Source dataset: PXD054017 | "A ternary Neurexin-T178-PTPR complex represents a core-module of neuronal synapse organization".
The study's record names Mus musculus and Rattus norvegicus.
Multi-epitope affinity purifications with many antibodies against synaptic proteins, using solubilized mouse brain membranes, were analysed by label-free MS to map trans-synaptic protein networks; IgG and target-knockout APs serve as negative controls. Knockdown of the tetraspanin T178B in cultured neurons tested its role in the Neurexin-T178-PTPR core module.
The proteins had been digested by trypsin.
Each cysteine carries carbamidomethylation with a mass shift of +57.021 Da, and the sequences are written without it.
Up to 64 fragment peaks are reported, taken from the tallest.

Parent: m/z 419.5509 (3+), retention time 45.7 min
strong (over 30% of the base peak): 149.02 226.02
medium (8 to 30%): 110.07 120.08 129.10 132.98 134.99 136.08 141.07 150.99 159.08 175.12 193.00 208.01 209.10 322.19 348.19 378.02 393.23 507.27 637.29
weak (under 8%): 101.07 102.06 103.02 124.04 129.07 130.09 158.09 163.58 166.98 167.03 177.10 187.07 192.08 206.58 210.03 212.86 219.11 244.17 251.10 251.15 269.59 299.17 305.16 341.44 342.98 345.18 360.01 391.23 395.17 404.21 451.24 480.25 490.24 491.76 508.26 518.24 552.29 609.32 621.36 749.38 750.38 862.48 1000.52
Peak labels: y1 +R at 175.12; y2 +F at 322.19; y3 +A at 393.23; y4 +N at 507.27; y7 +LEL at 862.48; b2 +GE at 187.07; b4 +AH at 395.17; b6 +LE at 637.29; b7 +L at 750.38; y1-NH3 at 158.09; y2-NH3 at 305.16; y8-NH3^2 at 491.76; b5-H2O at 490.24; a2 at 159.08; int LNA at 299.17; immonium E at 102.06; immonium H at 110.07; immonium F at 120.08
Sequences that fit:
1. GEAHLELNAFR [0.99]
Modified residues: none